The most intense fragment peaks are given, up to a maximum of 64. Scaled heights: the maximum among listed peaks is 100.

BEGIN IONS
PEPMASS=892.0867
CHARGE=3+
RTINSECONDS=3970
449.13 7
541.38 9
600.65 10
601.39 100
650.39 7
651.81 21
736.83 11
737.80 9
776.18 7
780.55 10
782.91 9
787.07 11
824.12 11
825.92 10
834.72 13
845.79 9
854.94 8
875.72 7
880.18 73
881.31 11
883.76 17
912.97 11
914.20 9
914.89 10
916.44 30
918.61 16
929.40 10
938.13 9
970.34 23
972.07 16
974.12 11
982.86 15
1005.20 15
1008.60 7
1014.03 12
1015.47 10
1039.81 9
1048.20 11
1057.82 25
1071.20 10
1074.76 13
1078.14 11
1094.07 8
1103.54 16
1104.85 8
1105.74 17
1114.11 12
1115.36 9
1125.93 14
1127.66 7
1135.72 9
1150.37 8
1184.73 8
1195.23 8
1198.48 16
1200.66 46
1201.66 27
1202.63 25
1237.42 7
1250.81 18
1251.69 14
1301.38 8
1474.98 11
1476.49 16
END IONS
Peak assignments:
  1103.54 y10
  1200.66 y11 +P
  651.81 y12++ +T
  780.55 y14++ +EE
  880.18 y16++ +AQ
  929.40 y17++ +V
  449.13 b4
  916.44 b9
  1250.81 b24++
  825.92 b16-H2O++
  834.72 y7 or b16++
  1201.66 y11 13C
Assignment: DM[Oxidation]GELSPAVAQEETPPGDWLFGGVR
ID confidence: 0.90
PTMs: oxidation on M2; Mass error: +0.1 ppm; Bonds covered: 8 of 24; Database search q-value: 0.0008; Observed mass: 2673.238 Da; Order taken from the database: D1-E4, L5-A8, A10-Q11, P16-V24

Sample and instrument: The biological material was derived from Homo sapiens. For digestion, trypsin was used. Fragmentation: CID; instrument: LTQ Orbitrap Velos. The fragment scans are low resolution (about ±0.5 m/z).